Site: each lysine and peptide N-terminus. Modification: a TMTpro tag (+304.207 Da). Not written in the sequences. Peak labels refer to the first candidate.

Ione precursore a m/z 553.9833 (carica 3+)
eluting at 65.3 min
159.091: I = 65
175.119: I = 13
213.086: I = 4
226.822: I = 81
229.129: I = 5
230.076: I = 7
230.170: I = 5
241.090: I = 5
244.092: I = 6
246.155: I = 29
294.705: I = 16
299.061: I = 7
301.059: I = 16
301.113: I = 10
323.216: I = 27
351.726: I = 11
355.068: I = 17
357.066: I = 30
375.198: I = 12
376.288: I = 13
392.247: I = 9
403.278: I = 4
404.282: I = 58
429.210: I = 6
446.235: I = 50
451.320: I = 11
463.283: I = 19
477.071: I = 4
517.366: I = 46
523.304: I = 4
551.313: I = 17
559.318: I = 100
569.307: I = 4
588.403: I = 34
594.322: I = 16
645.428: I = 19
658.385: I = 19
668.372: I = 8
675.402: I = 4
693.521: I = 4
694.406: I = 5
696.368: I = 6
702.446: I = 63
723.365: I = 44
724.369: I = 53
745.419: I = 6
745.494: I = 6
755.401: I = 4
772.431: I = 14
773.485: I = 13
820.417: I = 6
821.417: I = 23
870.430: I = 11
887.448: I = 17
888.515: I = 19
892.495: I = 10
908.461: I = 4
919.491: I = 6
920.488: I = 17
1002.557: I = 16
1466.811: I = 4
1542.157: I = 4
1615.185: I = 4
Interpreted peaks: y5 = 559.318 | b5 = 702.446 | b1 = 404.282 | y4 = 446.235 | b2 = 517.366 | b3 = 588.403 | y2 = 246.155 | b7 = 888.515 | y6 = 658.385 | b4 = 645.428 | y8 = 887.448 | b8 = 1002.557 | y7 = 772.431 | y1 = 175.119 | a1 = 376.288 | b6 = 773.485 | y3 = 375.198 | y8-NH3 = 870.430 | internal AN[+0.9840]N = 301.113 | internal N[+0.9840]N = 230.076 | internal GAN[+0.9840] = 244.092 | y4-NH3 = 429.210 | y2-NH3 = 229.129 | y7-NH3 = 755.401
Candidates:
#1 VIAGGAN[+0.9840]NVLAEAR (99%)
Precursor error: +0.3 ppm
Share of listed intensity explained: 50%
Cleavages seen: 13 of 13
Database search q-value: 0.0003
Protein match: Leucine dehydrogenase (Bd2028, Q6MLI1)
Residues: 261-274
Species: Bdellovibrio bacteriovorus
Neutral mass: 1658.928 Da
Order taken from the database: none

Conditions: Digest: trypsin. Run on Orbitrap Fusion Lumos.